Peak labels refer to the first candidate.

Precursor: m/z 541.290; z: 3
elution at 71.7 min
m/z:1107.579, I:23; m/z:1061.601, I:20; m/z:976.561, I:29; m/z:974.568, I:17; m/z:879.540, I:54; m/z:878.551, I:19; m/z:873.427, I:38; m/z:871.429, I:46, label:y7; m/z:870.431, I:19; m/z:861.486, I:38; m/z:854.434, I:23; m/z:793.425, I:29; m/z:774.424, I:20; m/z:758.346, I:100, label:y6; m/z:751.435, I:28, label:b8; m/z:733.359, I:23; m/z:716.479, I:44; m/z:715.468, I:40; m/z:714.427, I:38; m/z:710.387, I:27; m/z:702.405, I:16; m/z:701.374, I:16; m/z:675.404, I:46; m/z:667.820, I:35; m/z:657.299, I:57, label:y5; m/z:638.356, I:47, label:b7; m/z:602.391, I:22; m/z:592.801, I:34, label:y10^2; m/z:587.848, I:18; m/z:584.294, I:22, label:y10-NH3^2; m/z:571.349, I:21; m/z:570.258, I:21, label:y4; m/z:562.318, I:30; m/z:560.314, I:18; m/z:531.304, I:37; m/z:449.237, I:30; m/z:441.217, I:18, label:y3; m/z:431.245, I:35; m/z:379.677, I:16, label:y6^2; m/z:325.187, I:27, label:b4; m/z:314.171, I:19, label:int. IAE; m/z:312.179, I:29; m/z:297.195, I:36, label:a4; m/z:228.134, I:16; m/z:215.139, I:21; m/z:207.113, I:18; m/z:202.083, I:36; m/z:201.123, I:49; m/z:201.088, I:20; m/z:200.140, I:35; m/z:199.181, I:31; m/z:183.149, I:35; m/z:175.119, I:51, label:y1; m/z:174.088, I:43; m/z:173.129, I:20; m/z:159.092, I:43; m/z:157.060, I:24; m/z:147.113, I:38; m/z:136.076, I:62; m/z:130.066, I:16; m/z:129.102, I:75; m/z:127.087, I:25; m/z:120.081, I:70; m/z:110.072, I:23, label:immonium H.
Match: ALS[-18.0106]AIAELLTSEHER 80%
Precursor neutral mass: 1620.848 Da

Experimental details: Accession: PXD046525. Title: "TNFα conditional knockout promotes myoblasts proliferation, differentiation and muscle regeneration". Source organism: Mus musculus. Sample conditions: material: primary myoblasts; genotype: floxed control (Tnf flox); time: 2 days differentiation; extract: nuclear protein fraction. Peptides were generated by digestion with trypsin. The spectra come from Orbitrap Exploris 480, and fragmentation was by HCD.